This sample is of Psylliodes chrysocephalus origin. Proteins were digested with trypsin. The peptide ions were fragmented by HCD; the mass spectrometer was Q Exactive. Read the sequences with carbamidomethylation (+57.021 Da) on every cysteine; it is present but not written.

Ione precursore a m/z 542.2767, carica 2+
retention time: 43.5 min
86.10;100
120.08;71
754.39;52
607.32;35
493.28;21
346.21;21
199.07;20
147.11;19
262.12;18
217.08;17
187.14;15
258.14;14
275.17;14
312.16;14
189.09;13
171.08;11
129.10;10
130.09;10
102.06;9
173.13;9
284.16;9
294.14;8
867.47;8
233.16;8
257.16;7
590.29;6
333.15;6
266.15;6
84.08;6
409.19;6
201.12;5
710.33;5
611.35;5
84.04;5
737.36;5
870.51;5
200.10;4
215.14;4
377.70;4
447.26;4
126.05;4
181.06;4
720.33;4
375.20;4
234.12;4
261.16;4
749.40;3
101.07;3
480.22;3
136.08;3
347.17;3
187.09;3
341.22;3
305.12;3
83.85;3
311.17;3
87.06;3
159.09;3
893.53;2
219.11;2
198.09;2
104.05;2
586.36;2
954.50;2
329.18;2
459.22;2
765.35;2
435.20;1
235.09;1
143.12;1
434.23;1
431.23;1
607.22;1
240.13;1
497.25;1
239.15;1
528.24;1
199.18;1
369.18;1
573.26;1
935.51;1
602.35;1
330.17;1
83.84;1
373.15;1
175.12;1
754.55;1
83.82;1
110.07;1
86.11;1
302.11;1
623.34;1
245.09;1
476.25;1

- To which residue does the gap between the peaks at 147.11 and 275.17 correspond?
  The match is glutamine (Q): gap 128.06, residue mass 128.06.

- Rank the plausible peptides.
  #1 ESIFNFAQK (99%)

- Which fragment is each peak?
  84.04 -> imm. E-H2O; 84.08 -> imm. K-NH3; 86.10 -> imm. L/I; 87.06 -> imm. N; 101.07 -> imm. Q; 102.06 -> a1+; 120.08 -> imm. F; 129.10 -> y1-H2O+; 130.09 -> y1-NH3+; 147.11 -> y1+; 173.13 -> int(SI-CO); 189.09 -> a2+; 199.07 -> b2-H2O+; 200.10 -> int(AQ); 201.12 -> int(SI); 217.08 -> b2+; 219.11 -> int(FA); 233.16 -> int(IF-CO); 234.12 -> int(FN-CO); 257.16 -> y2-H2O+; 258.14 -> y2-NH3+; 261.16 -> int(IF); 262.12 -> int(FN); 275.17 -> y2+; 312.16 -> b3-H2O+; 329.18 -> y3-NH3+; 330.17 -> b3+; 333.15 -> int(NFA); 346.21 -> y3+; 347.17 -> int(FAQ); 369.18 -> y6-NH3++; 375.20 -> int(IFN); 377.70 -> y6++; 409.19 -> int(FNF); 459.22 -> b4-H2O+; 476.25 -> y4-NH3+; 480.22 -> int(FNFA); 493.28 -> y4+; 573.26 -> b5-H2O+; 590.29 -> y5-NH3+; 607.32 -> y5+; 720.33 -> b6-H2O+; 737.36 -> y6-NH3+; 754.39 -> y6+; 867.47 -> y7+; 954.50 -> y8+

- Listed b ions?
  b2 and b3.

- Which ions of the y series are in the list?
  y1, y2, y3, y4, y5, y6, y7 and y8.

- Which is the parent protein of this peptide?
  Isovaleryl-CoA dehydrogenase, mitochondrial (PSYICH_LOCUS4367, A0A9P0G5R0), residues 45 to 53.